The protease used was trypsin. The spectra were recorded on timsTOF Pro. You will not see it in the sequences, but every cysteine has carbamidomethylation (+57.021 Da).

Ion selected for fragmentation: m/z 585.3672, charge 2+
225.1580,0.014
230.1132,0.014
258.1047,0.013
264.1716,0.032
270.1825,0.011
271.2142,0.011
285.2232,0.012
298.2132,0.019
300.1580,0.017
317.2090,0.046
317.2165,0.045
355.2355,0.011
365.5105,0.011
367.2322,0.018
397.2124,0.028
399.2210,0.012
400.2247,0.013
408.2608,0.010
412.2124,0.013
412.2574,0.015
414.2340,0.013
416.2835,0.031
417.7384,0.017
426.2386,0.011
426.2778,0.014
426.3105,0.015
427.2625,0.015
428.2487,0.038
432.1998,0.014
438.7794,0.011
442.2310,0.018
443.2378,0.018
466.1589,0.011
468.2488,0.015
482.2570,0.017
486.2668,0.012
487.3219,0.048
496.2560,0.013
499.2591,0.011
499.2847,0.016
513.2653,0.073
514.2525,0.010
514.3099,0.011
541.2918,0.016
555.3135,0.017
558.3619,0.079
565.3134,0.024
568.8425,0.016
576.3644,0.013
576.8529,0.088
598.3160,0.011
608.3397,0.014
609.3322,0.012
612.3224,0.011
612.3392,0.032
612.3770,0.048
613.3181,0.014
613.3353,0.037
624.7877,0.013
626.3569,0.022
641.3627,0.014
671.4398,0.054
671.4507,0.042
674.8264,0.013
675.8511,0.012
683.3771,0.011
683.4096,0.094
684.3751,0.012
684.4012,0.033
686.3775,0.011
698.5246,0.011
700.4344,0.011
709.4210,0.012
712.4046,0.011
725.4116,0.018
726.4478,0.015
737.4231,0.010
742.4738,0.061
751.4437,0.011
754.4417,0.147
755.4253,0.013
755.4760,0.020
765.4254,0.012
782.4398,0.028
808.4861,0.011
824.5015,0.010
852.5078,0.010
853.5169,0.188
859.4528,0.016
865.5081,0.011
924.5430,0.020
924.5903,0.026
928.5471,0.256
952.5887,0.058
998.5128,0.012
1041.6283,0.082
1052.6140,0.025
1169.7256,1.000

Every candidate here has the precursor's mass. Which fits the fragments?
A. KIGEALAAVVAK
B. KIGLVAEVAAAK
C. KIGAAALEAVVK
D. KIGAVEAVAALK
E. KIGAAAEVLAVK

Option A: KIGEALAAVVAK.

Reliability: very high
Annotated peaks: 317.2165 = y3; 416.2835 = y4; 487.3219 = y5; 558.3619 = y6; 671.4398 = y7; 742.4738 = y8; 928.5471 = y10; 1041.6283 = y11; 428.2487 = b4; 499.2847 = b5; 612.3770 = b6; 683.4096 = b7; 754.4417 = b8; 853.5169 = b9; 427.2625 = b9^2; 952.5887 = b10; 225.1580 = b2-NH3; 482.2570 = b5-NH3; 737.4231 = b8-NH3; 271.2142 = a3; 726.4478 = a8; 924.5903 = a10; 576.3644 = precursor-H2O^2; 576.8529 = precursor-NH3^2; 1169.7256 = precursor; 270.1825 = int(AVV); 355.2355 = int(LAAV)